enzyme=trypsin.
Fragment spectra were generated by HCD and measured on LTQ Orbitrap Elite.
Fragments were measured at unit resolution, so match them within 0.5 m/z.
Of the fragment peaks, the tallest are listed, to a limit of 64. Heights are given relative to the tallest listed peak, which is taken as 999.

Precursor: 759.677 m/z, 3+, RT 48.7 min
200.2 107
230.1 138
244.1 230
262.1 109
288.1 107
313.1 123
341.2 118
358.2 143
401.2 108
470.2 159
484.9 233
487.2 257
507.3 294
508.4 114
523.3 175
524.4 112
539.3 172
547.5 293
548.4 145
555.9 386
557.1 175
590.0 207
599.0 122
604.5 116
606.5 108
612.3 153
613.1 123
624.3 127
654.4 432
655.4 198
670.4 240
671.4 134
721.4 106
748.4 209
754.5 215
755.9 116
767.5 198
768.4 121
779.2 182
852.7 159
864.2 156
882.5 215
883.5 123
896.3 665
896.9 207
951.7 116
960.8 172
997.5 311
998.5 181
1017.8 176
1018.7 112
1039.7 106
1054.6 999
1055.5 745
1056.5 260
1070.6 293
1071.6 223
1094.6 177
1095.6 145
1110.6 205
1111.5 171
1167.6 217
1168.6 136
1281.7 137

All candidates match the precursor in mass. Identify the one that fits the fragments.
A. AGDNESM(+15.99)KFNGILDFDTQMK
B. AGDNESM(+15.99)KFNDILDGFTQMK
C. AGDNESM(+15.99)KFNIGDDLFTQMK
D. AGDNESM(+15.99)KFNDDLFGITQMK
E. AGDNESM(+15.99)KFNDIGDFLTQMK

Answer: C, AGDNESM(+15.99)KFNIGDDLFTQMK.

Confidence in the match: firm
Peak identities: 244.1 b3, 358.2 b4, 470.2 b5-NH3, 487.2 b5, 507.3 y4, 508.4 y4 13C, 555.9 b10++, 612.3 b11++, 654.4 y5, 655.4 y5 13C, 721.4 b7, 755.9 b14++, 767.5 y6, 768.4 y6 13C, 779.2 y13++, 852.7 y14++, 882.5 y7, 883.5 y7 13C, 896.3 y15++, 960.8 y16++, 997.5 y8, 998.5 y8 13C, 1017.8 y17++, 1054.6 y9, 1055.5 y9 13C, 1110.6 b10, 1111.5 b10 13C, 1167.6 y10, 1168.6 y10 13C, 1281.7 y11